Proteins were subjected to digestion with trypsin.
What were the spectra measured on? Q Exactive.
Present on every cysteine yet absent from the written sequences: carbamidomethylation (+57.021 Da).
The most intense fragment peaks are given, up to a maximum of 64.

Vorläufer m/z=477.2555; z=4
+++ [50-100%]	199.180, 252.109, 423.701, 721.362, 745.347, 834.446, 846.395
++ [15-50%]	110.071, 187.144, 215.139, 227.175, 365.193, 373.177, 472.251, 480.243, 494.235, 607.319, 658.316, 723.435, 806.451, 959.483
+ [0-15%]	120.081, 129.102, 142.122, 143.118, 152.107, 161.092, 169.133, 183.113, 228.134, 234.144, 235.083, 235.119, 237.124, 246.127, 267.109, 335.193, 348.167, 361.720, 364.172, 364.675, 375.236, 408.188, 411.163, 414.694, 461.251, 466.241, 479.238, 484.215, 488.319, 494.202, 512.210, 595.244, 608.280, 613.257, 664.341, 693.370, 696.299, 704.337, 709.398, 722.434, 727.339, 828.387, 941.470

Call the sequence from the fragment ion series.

Neutral precursor mass: 1904.993 Da, from m/z 477.2555 at charge 4+.

y ladder, read from the C-terminal end, beginning with water plus a proton (19.018):
y2 234.144: +215.126 = perhaps K + S (order unknown)
y3 335.193: +101.049 = T
y4 472.251: +137.058 = H
y? 658.316: +186.065 = perhaps W, or A + D, or E + G (order unknown)
y? 745.347: +87.031 = S
y? 846.395: +101.048 = T
y? 959.483: +113.088 = L/I
How far from the last y ion to MH+? 946.52 = a gap that this step does not resolve

b fragments, read from the N-terminus, starting with one proton (1.007):
b2 252.109: +251.102 = perhaps H + N (order unknown)
b3 365.193: +113.084 = L/I
b4 494.235: +129.042 = E
b5 607.319: +113.084 = L/I
b6 664.341: +57.022 = G
b7 721.362: +57.021 = G
b8 834.446: +113.084 = L/I

Between the cleavages of b 834.446 and y 959.483, by the precursor mass: 113.08 = L/I

That gives <251.102>LELGGLLLTS<186.065>HT<215.126>; these steps do not settle the rest. Any L could be I.

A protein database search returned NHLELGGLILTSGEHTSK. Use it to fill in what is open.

NH accounts for the 251.102 gap (calc. 251.102).
GE accounts for the 186.065 gap (calc. 186.064).
SK accounts for the 215.126 gap (calc. 215.127).
Peptide mass: 1904.996 Da (calculated).

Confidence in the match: almost certain
Peak annotations: y2 234.144, y3 335.193, y4 472.251, y6 658.316, y7 745.347, y7++ 373.177, y8 846.395, y8++ 423.701, y9 959.483, y9++ 480.243, b2 252.109, b3 365.193, b4 494.235, b5 607.319, b6 664.341, b7 721.362, b8 834.446, y1-H2O 129.102, y7-H2O 727.339, y7-H2O++ 364.172, y8-H2O 828.387, y8-H2O++ 414.694, y9-H2O 941.470, b2-NH3 235.083, b3-NH3 348.167, b7-NH3 704.337, a4 466.241, a7 693.370, a8 806.451, int. LT-CO 187.144, int. LI-CO 199.180, int. LT 215.139, int. LI 227.175, int. LGG 228.134, int. EH 267.109, int. SGEH 411.163, immonium H 110.071